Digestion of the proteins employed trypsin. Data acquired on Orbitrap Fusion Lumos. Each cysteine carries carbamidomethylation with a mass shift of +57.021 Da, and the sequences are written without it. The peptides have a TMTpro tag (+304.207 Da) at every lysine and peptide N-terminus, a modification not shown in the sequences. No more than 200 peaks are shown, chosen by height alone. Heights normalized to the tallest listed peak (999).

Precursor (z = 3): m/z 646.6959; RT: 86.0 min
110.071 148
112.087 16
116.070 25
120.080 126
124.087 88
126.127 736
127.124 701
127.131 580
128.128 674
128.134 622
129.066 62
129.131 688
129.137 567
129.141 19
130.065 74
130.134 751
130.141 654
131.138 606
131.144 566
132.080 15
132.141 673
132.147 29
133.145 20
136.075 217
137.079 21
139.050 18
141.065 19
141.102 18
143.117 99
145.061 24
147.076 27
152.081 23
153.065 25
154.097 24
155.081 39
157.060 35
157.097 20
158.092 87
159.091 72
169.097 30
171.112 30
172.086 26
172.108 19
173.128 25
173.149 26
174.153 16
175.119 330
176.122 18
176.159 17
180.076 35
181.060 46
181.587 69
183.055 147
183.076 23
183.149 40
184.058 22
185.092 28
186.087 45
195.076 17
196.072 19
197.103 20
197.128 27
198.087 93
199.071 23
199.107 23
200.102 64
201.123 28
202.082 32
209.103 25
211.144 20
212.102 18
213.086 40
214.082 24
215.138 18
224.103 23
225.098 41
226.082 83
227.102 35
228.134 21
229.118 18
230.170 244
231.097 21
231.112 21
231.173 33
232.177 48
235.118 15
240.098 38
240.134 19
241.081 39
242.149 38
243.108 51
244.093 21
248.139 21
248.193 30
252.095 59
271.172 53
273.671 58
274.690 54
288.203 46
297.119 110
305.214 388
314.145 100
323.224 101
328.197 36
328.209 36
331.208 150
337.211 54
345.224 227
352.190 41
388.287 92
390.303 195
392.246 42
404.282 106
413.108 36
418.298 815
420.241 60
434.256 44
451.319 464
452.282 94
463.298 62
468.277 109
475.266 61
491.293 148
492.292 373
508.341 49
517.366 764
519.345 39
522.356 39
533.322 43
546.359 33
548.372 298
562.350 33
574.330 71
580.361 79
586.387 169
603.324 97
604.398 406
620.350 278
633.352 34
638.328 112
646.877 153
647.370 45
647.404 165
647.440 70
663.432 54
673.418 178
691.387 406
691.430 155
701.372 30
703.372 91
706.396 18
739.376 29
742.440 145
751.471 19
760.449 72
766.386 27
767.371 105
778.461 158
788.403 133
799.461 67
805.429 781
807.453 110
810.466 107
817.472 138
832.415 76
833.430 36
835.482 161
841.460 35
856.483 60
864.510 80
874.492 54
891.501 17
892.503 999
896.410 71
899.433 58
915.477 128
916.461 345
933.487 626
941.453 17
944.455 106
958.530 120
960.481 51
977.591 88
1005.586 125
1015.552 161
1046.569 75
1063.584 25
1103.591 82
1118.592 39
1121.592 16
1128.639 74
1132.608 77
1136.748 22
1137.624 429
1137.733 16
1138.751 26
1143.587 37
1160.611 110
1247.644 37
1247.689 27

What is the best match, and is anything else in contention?
LVSSSGGLQNAQFGIR - almost certain, 99%

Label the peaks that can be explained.
112.087: immonium R-NH3
120.080: immonium F
126.127: reporter
127.124: reporter
127.131: reporter
128.128: reporter
128.134: reporter
129.131: reporter
129.137: reporter
129.141: reporter
130.134: reporter
130.141: reporter
131.138: reporter
131.144: reporter
132.141: reporter
132.147: reporter
133.145: reporter
143.117: int. GL-CO
145.061: int. SG
158.092: y1-NH3
171.112: int. GL
172.108: int. AQ-CO
175.119: y1
176.122: y1 M+1
186.087: int. NA
200.102: int. AQ
202.082: int. SGG
228.134: int. GGL
242.149: int. LQ
243.108: int. QN
271.172: y2-NH3
288.203: y2
305.214: whole tag
314.145: int. QNA
328.197: y3-NH3
345.224: y3
390.303: a1
418.298: b1
475.266: y4-NH3
492.292: y4
517.366: b2
586.387: b3-H2O
603.324: y5-NH3
604.398: b3
620.350: y5
663.432: a4
673.418: b4-H2O
691.387: y6
691.430: b4
760.449: b5-H2O
778.461: b5
788.403: y7-NH3
805.429: y7
817.472: b6-H2O
835.482: b6
864.510: a7
874.492: b7-H2O
892.503: b7
916.461: y8-NH3
933.487: y8
977.591: a8
1005.586: b8
1046.569: y9
1103.591: y10
1143.587: y11-NH3
1160.611: y11
1247.644: y12
1247.689: b10

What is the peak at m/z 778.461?
The peak at m/z 778.461 belongs to b5, i.e. the first 5 residues (LVSSS), charge 1+.

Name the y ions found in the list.
y1, y2, y3, y4, y5, y6, y7, y8, y9, y10, y11 and y12.